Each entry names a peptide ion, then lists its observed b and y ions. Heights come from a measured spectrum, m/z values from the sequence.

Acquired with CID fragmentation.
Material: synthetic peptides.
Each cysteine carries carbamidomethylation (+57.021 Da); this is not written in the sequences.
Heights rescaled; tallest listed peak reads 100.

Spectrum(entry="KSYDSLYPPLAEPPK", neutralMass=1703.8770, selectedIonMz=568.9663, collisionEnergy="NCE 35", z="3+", mz=[857.40,848.49,751.43,694.34,682.84,618.32,582.80,562.82,541.30,526.26,506.28,477.73,429.21,424.75,341.22], height=[51,12,10,11,5,2,2,1,3,2,6,11,8,100,3], ion=["b7","y8","y7","b6","b12(2+)","b11(2+)","b10(2+)","y10(2+)","y5","b9(2+)","y9(2+)","b8(2+)","b7(2+)","y8(2+)","y3"])

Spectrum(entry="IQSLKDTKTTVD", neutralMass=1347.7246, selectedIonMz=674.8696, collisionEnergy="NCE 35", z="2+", mz=[1116.63,1107.59,1020.56,1015.58,914.53,907.47,786.44,779.38,685.39,664.35,618.33,608.35,570.36,563.30,558.82,554.30,510.78,508.29,454.24,442.27,435.21,393.72,343.20,334.16,329.18,242.15,233.11], height=[7,72,15,12,44,36,24,46,29,21,38,100,8,11,38,58,3,19,4,10,8,3,4,4,19,43,6], ion=["b10","y10","y9","b9","b8","y8","b7","y7","b6","y6","y11(2+)","b11(2+)","b5","y5","b10(2+)","y10(2+)","y9(2+)","b9(2+)","y8(2+)","b4","y4","b7(2+)","b6(2+)","y3","b3","b2","y2"])

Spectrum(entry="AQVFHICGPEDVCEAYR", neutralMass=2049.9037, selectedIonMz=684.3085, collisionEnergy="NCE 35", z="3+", mz=[1355.54,1353.63,1254.56,1195.50,1139.53,1138.48,1041.43,1010.49,938.90,926.41,913.43,912.39,876.88,857.37,856.41,821.85,803.34,797.36,757.33,734.81,698.29,696.38,678.27,677.32,627.78,598.26,583.30,570.27,569.75,538.26,521.22,505.75,457.22,456.70,446.24,428.71,409.22,399.18,349.65,338.18,299.17,200.10], height=[2,9,5,4,8,2,3,1,13,76,32,29,32,37,23,15,7,17,15,4,100,6,5,14,76,29,5,31,17,27,3,3,2,4,2,4,18,11,15,17,4,3], ion=["y11","b12","b11","y10","b10","y9","y8","b9","b16(2+)","y15(2+)","b8","y7","y14(2+)","b15(2+)","b7","b14(2+)","y13(2+)","y6","b13(2+)","y12(2+)","y5","b6","y11(2+)","b12(2+)","b11(2+)","y10(2+)","b5","b10(2+)","y9(2+)","y4","y8(2+)","b9(2+)","b8(2+)","y7(2+)","b4","b7(2+)","y3","y6(2+)","y5(2+)","y2","b3","b2"])

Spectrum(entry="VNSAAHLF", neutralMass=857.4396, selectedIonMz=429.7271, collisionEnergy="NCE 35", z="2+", mz=[759.38,693.37,645.34,580.28,558.30,487.27,416.23,380.19,372.19,347.19,301.15,279.17,214.12,166.09], height=[13,7,100,3,19,31,6,3,3,4,10,4,44,7], ion=["y7","b7","y6","b6","y5","y4","y3","y7(2+)","b4","b7(2+)","b3","y2","b2","y1"])

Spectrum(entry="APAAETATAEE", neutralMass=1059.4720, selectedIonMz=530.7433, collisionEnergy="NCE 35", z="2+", mz=[913.43,821.35,784.38,750.32,713.35,621.27,612.30,541.26,520.22,449.19,440.21,348.14,311.17,277.10,240.13,169.10], height=[100,2,47,3,32,41,27,6,7,25,41,17,4,15,1,2], ion=["b10","y8","b9","y7","b8","y6","b7","b6","y5","y4","b5","y3","b4","y2","b3","b2"])

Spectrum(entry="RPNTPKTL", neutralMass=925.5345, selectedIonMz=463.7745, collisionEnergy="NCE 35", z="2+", mz=[770.44,694.40,673.39,469.25,458.30,398.23,385.72,368.20,361.24,347.70,283.66,254.16,233.15], height=[2,100,1,13,2,63,1,16,1,8,1,6,26], ion=["y7","b6","y6","b4","y4","b7(2+)","y7(2+)","b3","y3","b6(2+)","b5(2+)","b2","y2"])

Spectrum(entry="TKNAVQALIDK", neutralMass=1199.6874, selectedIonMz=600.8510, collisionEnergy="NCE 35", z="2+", mz=[1054.59,971.55,939.56,857.51,826.48,786.47,713.39,687.40,642.36,559.34,550.33,527.80,514.30,488.31,486.28,415.23,413.74,375.22,344.19,262.14,230.15], height=[12,100,14,29,9,26,4,21,4,11,11,1,10,6,1,6,1,9,8,9,17], ion=["b10","y9","b9","y8","b8","y7","b7","y6","b6","y5","y10(2+)","b10(2+)","b5","y4","y9(2+)","b4","b8(2+)","y3","b3","y2","b2"])

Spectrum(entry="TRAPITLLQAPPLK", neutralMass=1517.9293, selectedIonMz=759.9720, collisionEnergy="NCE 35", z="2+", mz=[1372.83,1261.79,1190.75,1162.69,1065.64,994.60,980.61,879.57,866.55,766.48,753.46,709.45,686.92,653.40,640.38,630.38,581.85,539.33,533.32,525.34,497.81,454.30,433.78,377.23,357.25,329.19,260.20,258.16], height=[7,8,5,4,100,25,7,3,11,3,7,5,3,4,3,2,3,4,3,13,2,68,2,2,10,2,1,2], ion=["b13","y12","y11","b11","b10","b9","y9","y8","b8","y7","b7","y13(2+)","b13(2+)","y6","b6","b12(2+)","b11(2+)","b5","b10(2+)","y5","b9(2+)","y4","b8(2+)","b7(2+)","y3","b3","y2","b2"])

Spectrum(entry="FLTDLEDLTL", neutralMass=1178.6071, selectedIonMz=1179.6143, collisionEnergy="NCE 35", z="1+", mz=[1048.52,947.47,919.46,834.39,818.41,719.36,703.39,590.32,477.23], height=[84,100,17,36,7,19,7,12,5], ion=["b9","b8","y8","b7","y7","b6","y6","b5","b4"])

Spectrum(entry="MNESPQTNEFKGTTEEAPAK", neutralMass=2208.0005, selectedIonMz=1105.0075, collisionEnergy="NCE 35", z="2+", mz=[1894.81,1834.88,1823.78,1747.85,1694.73,1650.80,1565.69,1522.74,1464.64,1421.69,1363.59,1307.65,1306.57,1178.61,1039.49,1031.41,996.44,982.47,947.91,917.94,912.39,903.44,902.37,874.43,847.87,846.42,788.32,783.35,761.87,745.37,687.28,654.33,653.79,644.33,515.28,462.17,386.24,375.13,315.20], height=[40,2,23,23,7,4,2,18,6,20,6,20,8,41,11,32,5,17,5,66,1,66,7,100,3,11,4,1,5,13,3,2,1,5,8,3,18,2,9], ion=["b17","y17","b16","y16","b15","y15","b14","y14","b13","y13","b12","y12","b11","y11","y19(2+)","b9","b18(2+)","y18(2+)","b17(2+)","y17(2+)","b16(2+)","y9","b8","y16(2+)","b15(2+)","y8","b7","b14(2+)","y14(2+)","y7","b6","y12(2+)","b11(2+)","y6","y5","b4","y4","b3","y3"])